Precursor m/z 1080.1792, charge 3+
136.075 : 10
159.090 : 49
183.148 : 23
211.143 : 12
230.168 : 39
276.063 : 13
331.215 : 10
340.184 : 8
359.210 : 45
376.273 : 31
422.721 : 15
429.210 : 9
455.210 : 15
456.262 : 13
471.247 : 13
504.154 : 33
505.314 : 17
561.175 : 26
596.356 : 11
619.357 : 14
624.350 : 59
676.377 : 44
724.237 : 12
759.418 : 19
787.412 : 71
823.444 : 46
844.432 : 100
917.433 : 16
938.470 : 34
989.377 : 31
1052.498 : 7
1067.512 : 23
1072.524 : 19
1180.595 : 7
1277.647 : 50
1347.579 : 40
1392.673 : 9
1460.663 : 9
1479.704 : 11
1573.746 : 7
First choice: (tmt)-EPPAYGPMC(cam)DILWSDPLEDFGNEK(tmt)
Confidence: almost certain, 99%
Chemical formula: C140[13C]8H218N30[15N]2O45S2
Calculated monoisotopic mass: 3237.5404 Da
Mass error: -7.6 ppm
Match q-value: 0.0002
Precursor neutral mass: 3237.516 Da
Order not fixed by the main ion series: P3-A4, P7-M8, C9-D10
Peak labels: 136.075 is Y immonium, 159.090 is W immonium, 183.148 is PL-CO internal, 211.143 is PL internal, 230.168 is whole tag, 276.063 is C(cam)D internal, 331.215 is a(1), 340.184 is PLE internal, 359.210 is b(1), 376.273 is y(1), 429.210 is PPAY internal, 455.210 is DPLE internal, 456.262 is b(2), 504.154 is PMC(cam)D internal, 505.314 is y(2), 596.356 is a(4), 619.357 is y(3), 624.350 is b(4), 676.377 is y(4), 759.418 is a(5), 787.412 is b(5), 823.444 is y(5), 844.432 is b(6), 938.470 is y(6), 1067.512 is y(7), 1072.524 is b(8), 1180.595 is y(8), 1277.647 is y(9), 1347.579 is b(10), 1392.673 is y(10), 1460.663 is b(11), 1479.704 is y(11), 1573.746 is b(12)

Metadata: Digestion: trypsin. The experiment used HCD for fragmentation.